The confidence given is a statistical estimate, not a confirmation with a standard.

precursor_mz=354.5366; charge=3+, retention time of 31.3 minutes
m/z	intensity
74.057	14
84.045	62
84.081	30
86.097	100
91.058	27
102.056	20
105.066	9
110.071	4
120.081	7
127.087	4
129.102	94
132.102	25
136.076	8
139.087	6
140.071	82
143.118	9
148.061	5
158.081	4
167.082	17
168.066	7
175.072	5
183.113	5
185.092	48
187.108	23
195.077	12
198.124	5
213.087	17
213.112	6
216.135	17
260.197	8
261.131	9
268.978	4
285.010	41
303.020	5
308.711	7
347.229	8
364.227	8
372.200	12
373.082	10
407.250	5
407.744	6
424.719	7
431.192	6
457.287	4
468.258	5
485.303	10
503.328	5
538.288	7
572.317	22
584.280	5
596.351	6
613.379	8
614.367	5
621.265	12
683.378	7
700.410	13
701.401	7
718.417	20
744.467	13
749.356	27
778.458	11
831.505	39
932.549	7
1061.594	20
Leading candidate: ETSQRISKL (0.70); or TESLRQSKL (0.25)
Another sequence also explains some of the peaks.
Precursor neutral mass: 1060.588 Da
Assigned peaks (top candidate): imm(E-H2O) (84.045) | imm(K-NH3) (84.081) | imm(L/I) (86.097) | a1 (102.056) | y1 (132.102) | b2-H2O (213.087) | y2 (260.197) | y5++ (308.711) | y3 (347.229) | y6-NH3++ (364.227) | internal SQR (372.200) | y7-H2O++ (407.250) | y7-NH3++ (407.744) | b5-H2O (584.280) | y6 (744.467) | y7 (831.505) | y8 (932.549) | p (1061.594)

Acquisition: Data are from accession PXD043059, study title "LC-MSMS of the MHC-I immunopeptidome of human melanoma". Sample origin: Homo sapiens. Conditions of this sample: extract: MHC class I immunoprecipitated peptides. The peptides were measured without protease digestion. Source instrument: orbitrap.